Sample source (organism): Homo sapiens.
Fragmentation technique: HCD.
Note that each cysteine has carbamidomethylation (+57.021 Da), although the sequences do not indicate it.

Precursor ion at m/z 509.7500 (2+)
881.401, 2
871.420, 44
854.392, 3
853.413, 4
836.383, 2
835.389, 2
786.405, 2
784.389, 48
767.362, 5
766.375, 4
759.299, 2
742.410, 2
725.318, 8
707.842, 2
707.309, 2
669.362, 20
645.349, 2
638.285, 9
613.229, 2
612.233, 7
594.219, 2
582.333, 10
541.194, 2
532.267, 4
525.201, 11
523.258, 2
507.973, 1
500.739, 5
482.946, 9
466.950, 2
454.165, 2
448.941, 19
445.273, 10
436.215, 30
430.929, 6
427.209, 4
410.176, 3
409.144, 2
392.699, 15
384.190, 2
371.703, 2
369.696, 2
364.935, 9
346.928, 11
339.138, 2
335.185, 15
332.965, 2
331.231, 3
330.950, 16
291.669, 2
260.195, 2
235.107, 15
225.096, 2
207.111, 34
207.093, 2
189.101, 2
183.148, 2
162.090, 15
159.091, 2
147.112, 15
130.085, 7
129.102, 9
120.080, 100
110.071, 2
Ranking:
* FSN[Deamidated]SHNALK: 99%
Modified residues: deamidation on N3; Calculated monoisotopic mass: 1017.4880 Da; Mass error: -2.5 ppm; Taxon: Homo sapiens; Residues the ladder does not order: none
Ions assigned:
| m/z | ion |
|---|---|
| 147.11 | y1 |
| 260.20 | y2 |
| 331.23 | y3 |
| 445.27 | y4 |
| 582.33 | y5 |
| 291.67 | y5++ |
| 669.36 | y6 |
| 335.19 | y6++ |
| 784.39 | y7 |
| 392.70 | y7++ |
| 871.42 | y8 |
| 436.22 | y8++ |
| 235.11 | b2 |
| 759.30 | b7 |
| 129.10 | y1-H2O |
| 130.09 | y1-NH3 |
| 766.38 | y7-H2O |
| 767.36 | y7-NH3 |
| 853.41 | y8-H2O |
| 854.39 | y8-NH3 |
| 427.21 | y8-H2O++ |
| 207.11 | a2 |
| 500.74 | precursor-H2O++ |
| 225.10 | int SH |
| 339.14 | int SHN |
| 410.18 | int SHNA |
| 454.17 | int N[Deamidated]SHN |
| 110.07 | imm. H |
| 120.08 | imm. F |